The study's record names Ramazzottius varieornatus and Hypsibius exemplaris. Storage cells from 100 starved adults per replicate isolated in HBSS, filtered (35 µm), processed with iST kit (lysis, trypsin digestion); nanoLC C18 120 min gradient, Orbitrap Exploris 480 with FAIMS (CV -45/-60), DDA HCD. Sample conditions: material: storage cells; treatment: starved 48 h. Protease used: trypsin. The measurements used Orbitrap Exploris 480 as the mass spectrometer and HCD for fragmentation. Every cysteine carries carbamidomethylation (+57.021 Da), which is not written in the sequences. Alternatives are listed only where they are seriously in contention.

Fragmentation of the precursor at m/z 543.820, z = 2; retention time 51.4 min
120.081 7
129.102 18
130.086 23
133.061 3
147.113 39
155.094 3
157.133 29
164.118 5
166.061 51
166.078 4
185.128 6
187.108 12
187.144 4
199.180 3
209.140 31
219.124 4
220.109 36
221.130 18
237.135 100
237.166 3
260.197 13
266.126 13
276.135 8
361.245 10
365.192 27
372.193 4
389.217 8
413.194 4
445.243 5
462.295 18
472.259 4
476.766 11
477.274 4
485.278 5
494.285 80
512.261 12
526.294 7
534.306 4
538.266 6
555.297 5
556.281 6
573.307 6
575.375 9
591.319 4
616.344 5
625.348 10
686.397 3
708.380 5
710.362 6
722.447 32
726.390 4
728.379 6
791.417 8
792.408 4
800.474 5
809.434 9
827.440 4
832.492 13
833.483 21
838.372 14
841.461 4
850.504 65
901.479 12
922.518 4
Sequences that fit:
- VHQFITTIK, probability 0.99
Mods: none
Elemental formula: C51H83N13O13
Protein: SEA domain-containing protein (RvY_16129-2, A0A1D1VXD7)
Taxon: Ramazzottius varieornatus
Peptide ends: one end was not made by the enzyme
Order taken from the database: none
Identified fragments: immonium F 120.08; y1-H2O+ 129.10; y1-NH3+ 130.09; y1+ 147.11; a2+ 209.14; b2-H2O+ 219.12; b2+ 237.14; y2+ 260.20; int. HQ 266.13; int. QF 276.14; y3+ 361.25; b3+ 365.19; int. QFI 389.22; int. HQF 413.19; y4+ 462.30; y8-H2O++ 485.28; y8++ 494.29; b4+ 512.26; y5+ 575.38; b5+ 625.35; b6-H2O+ 708.38; y6+ 722.45; b6+ 726.39; b7-H2O+ 809.43; b7+ 827.44; y7-H2O+ 832.49; y7-NH3+ 833.48; y7+ 850.50; b8-H2O+ 922.52